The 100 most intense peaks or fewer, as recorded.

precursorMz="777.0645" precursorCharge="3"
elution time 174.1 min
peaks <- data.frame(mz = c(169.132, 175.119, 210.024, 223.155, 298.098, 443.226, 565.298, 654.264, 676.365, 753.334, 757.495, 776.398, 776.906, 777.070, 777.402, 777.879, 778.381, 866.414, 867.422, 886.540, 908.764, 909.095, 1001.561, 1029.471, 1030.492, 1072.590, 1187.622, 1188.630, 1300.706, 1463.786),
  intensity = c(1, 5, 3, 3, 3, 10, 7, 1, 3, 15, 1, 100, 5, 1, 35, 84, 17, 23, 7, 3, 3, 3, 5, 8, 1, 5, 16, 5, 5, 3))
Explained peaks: 175.119 (y_1), 757.495 (y_6), 886.540 (y_7), 1001.561 (y_8), 1072.590 (y_9), 1187.622 (y_10), 1300.706 (y_11), 1463.786 (y_12), 654.264 (b_5), 753.334 (b_6), 866.414 (b_7), 1029.471 (b_8), 223.155 (a_2), 777.070 (precursor+++), 867.422 (b_7 isotope), 1188.630 (y_10 isotope)
Match: HIQC(+57.02)DVLYLDADEEVLLKR
Chance of being right: 99%
Other candidates: n/a
Elemental formula: C102H165N27O33S
Monoisotopic mass: 2328.1784 Da
Error: -2.9 ppm
Backbone bonds with an ion: 10 of 18
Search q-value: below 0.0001
Organism: Pseudomonas putida
Order not shown by the fragments: H1-D5, E14-K18

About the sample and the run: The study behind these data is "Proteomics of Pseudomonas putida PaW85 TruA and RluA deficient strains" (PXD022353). This one is from Pseudomonas putida KT2440. Conditions of this sample: strain: PaW85 (KT2440 isogenic); material: whole cells; genotype: rluA deletion; medium: M9 glucose + casamino acids; time: mid-log phase. Protease for the digest: trypsin. Acquired on LTQ Orbitrap XL.